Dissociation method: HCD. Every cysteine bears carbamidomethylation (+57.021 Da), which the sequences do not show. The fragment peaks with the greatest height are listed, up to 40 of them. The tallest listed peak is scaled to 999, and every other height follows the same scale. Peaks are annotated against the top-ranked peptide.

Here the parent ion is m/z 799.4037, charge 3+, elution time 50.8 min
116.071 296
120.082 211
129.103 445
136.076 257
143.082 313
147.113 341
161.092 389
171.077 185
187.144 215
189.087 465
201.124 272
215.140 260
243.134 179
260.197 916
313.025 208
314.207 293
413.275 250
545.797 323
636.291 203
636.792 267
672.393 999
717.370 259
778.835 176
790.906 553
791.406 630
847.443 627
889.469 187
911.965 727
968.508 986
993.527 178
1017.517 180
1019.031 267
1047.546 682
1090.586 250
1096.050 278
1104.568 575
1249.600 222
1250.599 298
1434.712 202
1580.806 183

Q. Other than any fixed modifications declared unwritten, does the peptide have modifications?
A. No, there is none to report.

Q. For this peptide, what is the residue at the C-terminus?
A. Lysine (K).

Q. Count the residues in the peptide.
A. 21 residues in total.

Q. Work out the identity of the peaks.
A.
- y1, 147.113
- y2, 260.197
- y6, 672.393
- y9, 1090.586
- y9²⁺, 545.797
- y12²⁺, 717.370
- y13, 1580.806
- y13²⁺, 790.906
- y14²⁺, 847.443
- y15²⁺, 911.965
- y16²⁺, 968.508
- y17²⁺, 1019.031
- y18²⁺, 1047.546
- y19²⁺, 1104.568
- b2, 189.087
- y1-H2O, 129.103
- y19-NH3²⁺, 1096.050
- b2-H2O, 171.077
- a2, 161.092
- int(TL-CO), 187.144
- int(SL), 201.124
- int(TL), 215.140
- int(LE), 243.134
- imm. F, 120.082
- y13²⁺ iso1, 791.406

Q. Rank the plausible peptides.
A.
1. STNGTLEIFEVDFRDPSLDLK | secure